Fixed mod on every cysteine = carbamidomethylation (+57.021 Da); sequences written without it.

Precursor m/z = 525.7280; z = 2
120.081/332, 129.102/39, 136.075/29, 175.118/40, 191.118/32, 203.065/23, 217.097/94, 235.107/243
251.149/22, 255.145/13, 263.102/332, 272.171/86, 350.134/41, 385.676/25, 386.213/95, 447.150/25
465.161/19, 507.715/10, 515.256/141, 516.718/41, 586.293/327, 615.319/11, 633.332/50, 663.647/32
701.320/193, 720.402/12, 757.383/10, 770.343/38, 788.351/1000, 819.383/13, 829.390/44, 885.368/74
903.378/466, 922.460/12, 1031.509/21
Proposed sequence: FDSDAENPR
How sure: 0.99
PTMs: none
Molecular formula: C43H63N13O18
Backbone bonds with an ion: 8 of 8
Neutral mass: 1049.441 Da
What each peak is: 175.118 -> y1; 272.171 -> y2; 386.213 -> y3; 515.256 -> y4; 586.293 -> y5; 701.320 -> y6; 788.351 -> y7; 903.378 -> y8; 263.102 -> b2; 350.134 -> b3; 465.161 -> b4; 255.145 -> y2-NH3; 770.343 -> y7-H2O; 385.676 -> y7-H2O 2+; 885.368 -> y8-H2O; 447.150 -> b4-H2O; 235.107 -> a2; 516.718 -> p-H2O 2+; 203.065 -> int DS; 120.081 -> Imm-F

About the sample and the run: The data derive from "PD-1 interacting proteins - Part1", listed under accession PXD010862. This sample is of Mus musculus origin. Enzymatic digestion was performed using trypsin. Spectra were acquired on Orbitrap Fusion Lumos. Fragments with a clear isotope pattern were recalculated as singly charged ions.